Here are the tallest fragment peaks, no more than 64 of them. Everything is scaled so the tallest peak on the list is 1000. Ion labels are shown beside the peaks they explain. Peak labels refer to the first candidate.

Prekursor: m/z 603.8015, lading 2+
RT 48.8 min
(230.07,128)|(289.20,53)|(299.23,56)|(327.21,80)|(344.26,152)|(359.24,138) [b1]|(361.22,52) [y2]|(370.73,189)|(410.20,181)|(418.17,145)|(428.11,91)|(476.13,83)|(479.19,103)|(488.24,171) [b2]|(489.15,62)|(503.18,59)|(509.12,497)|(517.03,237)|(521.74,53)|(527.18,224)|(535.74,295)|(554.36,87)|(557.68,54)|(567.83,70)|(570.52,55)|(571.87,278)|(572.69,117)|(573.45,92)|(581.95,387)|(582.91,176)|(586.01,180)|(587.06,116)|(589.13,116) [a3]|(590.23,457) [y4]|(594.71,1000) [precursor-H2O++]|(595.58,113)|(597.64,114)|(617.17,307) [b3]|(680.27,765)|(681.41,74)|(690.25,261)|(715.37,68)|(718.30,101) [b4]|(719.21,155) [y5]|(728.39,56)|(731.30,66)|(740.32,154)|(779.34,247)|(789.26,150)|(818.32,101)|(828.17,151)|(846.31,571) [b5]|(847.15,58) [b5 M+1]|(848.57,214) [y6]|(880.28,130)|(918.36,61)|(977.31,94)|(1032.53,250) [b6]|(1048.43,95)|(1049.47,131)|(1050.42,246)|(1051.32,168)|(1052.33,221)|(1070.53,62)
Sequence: (tmt)-EEETQWR
Reliability: 99%
Modifications: a TMT 6/10/11-plex tag on the N-terminus
Chemical formula: C49[13C]4H80N13[15N]O18
Calculated mass: 1205.5880 Da
Precursor error: +0.4 ppm
Backbone bonds with an ion: 6 of 6
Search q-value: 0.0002
Protein match: Zinc finger protein (PAPYR_2714, A0ABQ8UU35)
Protein's organism: Paratrimastix pyriformis

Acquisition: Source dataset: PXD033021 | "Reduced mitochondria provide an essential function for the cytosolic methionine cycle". Sample: Paratrimastix pyriformis. Sample details: material: cells; tmt channels: differential centrifugation subcellular fractions (LOPIT). Digestion enzyme: trypsin. MS2 spectra: CID, acquired on Orbitrap Fusion. MS2 resolution: low (0.5 m/z tolerance).